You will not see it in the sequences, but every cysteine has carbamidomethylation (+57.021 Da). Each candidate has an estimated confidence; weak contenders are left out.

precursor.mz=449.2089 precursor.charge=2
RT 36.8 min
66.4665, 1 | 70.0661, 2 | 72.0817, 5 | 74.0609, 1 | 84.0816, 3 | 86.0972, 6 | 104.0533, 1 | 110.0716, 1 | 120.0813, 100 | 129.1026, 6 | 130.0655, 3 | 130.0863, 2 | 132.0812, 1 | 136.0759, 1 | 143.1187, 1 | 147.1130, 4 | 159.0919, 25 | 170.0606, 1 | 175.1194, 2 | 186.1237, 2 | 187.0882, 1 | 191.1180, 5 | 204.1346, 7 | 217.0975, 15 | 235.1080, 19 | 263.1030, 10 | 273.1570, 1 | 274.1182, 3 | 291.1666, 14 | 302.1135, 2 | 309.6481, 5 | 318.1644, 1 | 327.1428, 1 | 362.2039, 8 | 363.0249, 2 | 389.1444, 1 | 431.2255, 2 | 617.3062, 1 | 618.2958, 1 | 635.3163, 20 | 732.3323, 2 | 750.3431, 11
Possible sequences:
* FDWSASGK (prob. 99%)
Formula: C41H56N10O13 | Theoretical neutral mass: 896.4028 Da | Explained intensity: 82% | Source protein: O-acetylhomoserine sulfhydrolase (Pden_1933, A1B3D2) | Protein positions: 227-234 | Species: Paracoccus denitrificans | Precursor neutral mass: 896.403 Da
Fragment assignments: imm. K-NH3 84.0816 | imm. F 120.0813 | y1-H2O 129.1026 | y1-NH3 130.0863 | y1 147.1130 | imm. W 159.0919 | y2-H2O 186.1237 | y2 204.1346 | a2 235.1080 | b2 263.1030 | y3-H2O 273.1570 | internal WS 274.1182 | y3 291.1666 | internal DW 302.1135 | y6-NH3²⁺ 309.6481 | y6²⁺ 318.1644 | y4 362.2039 | internal DWS 389.1444 | y5-H2O 431.2255 | y6-H2O 617.3062 | y6 635.3163 | y7-H2O 732.3323 | y7 750.3431

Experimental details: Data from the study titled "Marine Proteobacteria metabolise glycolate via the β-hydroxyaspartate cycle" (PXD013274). Sample organism: Paracoccus denitrificans PD1222. The sample: strain: PD1222; material: cells; time: mid-exponential phase; extract: SDS lysate, tryptic peptides (SP3). Digestion: trypsin. The data come from Q Exactive.